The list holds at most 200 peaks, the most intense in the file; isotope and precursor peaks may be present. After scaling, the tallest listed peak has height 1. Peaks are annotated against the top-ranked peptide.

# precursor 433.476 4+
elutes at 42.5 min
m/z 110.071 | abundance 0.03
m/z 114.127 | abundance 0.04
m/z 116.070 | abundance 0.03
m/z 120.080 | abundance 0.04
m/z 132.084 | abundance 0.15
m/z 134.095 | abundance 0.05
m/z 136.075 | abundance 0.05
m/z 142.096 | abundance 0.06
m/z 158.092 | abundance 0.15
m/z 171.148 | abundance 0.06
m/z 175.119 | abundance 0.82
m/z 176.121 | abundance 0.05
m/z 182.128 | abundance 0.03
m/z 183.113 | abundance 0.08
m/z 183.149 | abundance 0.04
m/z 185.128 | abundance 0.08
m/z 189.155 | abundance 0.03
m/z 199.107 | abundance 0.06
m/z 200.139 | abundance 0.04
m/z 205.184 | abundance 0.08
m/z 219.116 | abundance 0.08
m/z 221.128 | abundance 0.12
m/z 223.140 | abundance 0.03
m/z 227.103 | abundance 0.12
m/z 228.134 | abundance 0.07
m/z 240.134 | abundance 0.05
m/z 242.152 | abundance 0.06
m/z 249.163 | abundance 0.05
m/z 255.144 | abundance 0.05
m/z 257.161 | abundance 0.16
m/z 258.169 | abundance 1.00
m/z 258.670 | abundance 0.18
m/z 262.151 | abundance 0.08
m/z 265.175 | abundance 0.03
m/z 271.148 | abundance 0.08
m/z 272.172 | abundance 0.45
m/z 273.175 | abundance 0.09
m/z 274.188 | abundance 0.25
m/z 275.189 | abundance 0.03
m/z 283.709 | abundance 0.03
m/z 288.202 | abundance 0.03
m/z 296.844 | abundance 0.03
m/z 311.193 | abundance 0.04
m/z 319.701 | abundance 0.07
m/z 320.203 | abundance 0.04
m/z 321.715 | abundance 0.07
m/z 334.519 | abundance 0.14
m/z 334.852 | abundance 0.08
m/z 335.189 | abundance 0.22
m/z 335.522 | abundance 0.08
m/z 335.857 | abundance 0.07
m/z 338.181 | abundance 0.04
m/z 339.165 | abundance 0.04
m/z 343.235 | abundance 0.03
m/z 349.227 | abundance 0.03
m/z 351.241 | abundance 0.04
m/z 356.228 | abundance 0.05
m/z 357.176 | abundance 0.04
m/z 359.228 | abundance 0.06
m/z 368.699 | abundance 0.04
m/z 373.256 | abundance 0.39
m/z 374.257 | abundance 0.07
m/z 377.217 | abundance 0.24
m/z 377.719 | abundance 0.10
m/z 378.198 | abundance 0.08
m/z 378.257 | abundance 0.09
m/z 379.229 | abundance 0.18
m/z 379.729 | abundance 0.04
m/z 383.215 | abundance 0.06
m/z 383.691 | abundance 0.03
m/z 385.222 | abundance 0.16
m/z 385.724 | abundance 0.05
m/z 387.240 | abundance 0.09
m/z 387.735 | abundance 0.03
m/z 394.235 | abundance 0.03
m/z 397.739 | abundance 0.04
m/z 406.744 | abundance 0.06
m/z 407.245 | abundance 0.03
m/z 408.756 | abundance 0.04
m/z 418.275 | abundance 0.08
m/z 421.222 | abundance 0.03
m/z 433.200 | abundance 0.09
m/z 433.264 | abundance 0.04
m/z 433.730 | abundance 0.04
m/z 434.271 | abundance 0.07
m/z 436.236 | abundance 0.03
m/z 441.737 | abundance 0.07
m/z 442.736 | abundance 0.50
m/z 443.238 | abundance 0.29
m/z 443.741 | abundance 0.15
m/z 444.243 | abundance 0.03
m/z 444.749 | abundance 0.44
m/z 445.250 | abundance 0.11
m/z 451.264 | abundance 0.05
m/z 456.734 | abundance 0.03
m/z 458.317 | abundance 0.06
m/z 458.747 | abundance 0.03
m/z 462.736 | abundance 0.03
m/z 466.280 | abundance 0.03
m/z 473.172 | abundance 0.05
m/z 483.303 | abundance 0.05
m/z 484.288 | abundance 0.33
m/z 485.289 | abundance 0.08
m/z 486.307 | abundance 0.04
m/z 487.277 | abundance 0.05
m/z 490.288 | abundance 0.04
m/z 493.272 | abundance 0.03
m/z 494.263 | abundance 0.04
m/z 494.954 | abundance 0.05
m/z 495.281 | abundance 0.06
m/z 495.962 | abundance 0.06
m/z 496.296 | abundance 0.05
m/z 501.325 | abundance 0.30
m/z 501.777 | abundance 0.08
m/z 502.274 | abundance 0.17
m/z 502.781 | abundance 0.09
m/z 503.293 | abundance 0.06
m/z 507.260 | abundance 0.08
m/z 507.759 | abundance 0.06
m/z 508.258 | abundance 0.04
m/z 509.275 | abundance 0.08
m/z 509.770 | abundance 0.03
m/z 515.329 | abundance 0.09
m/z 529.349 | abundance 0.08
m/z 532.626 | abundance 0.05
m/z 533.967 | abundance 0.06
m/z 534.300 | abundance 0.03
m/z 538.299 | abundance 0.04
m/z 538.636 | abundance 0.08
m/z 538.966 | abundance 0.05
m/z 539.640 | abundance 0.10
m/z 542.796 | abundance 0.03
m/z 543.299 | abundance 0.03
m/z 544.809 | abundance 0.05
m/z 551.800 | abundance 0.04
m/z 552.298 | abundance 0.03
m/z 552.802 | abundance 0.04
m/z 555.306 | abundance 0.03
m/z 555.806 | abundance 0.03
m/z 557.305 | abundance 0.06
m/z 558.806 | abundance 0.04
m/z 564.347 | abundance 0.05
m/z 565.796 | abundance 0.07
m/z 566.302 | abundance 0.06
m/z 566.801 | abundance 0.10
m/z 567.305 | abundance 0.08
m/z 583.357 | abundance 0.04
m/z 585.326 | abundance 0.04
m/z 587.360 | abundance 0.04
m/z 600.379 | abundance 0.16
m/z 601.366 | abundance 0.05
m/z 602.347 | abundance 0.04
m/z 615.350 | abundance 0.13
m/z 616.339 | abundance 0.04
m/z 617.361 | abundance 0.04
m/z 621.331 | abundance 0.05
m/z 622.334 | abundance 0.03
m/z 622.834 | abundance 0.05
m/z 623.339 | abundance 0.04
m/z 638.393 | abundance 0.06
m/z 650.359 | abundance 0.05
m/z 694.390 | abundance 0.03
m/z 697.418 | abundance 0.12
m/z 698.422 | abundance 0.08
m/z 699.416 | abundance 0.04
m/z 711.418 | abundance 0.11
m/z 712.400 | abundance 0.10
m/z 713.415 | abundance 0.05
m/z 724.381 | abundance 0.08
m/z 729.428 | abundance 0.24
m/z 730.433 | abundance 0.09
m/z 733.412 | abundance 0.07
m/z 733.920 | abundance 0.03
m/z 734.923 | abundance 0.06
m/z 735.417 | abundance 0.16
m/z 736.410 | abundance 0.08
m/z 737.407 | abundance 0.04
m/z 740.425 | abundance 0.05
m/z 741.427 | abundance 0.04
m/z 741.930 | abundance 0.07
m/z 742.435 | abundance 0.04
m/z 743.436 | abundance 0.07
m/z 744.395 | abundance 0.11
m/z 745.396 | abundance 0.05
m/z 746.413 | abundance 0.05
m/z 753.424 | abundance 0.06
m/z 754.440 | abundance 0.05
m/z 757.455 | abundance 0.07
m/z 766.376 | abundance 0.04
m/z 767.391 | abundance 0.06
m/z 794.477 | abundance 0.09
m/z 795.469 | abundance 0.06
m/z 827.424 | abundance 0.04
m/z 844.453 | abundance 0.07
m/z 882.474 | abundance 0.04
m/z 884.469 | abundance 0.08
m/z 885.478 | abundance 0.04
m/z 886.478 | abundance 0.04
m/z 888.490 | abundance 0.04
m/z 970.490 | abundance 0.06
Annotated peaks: 258.169 [y4++], 175.119 [y1], 258.670 [y4++ 13C], 132.084 [a1], 158.092 [y1-NH3], 615.350 [b5], 744.395 [b6], 515.329 [y4], 418.275 [y3], 262.151 [y2], 970.490 [b8], 458.317 [a4], 473.172 [internal PEMD], 745.396 [b6 13C], 176.121 [y1 13C], 249.163 [y4-H2O++], 486.307 [b4], 587.360 [a5]
Candidate: (+28.03)-MK(+28.03)GLEEPEMDPK(+28.03)SR, very likely
Modified residues: dimethylation on the N-terminus, dimethylation on K2 and dimethylation on K12
Bond coverage: 8 of 13
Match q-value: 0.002
From protein: Heterogeneous nuclear ribonucleoprotein U-like protein 2 (Hnrnpul2, Q00PI9)
Residues: 493-506
Measured neutral mass: 1729.875 Da
Order not fixed by the main ion series: M1-L4, P7-E8, M9-D10

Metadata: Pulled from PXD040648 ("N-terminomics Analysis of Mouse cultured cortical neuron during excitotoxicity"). The sample was taken from Mus musculus. Sample conditions: strain: C57BL/6; material: primary cortical neurons (embryonic, 7 days in vitro); medium: neurobasal medium with B27; extract: N-terminal peptide enrichment (TAILS); fraction: fraction 2. Digestion: trypsin. These are HCD spectra acquired on LTQ Orbitrap.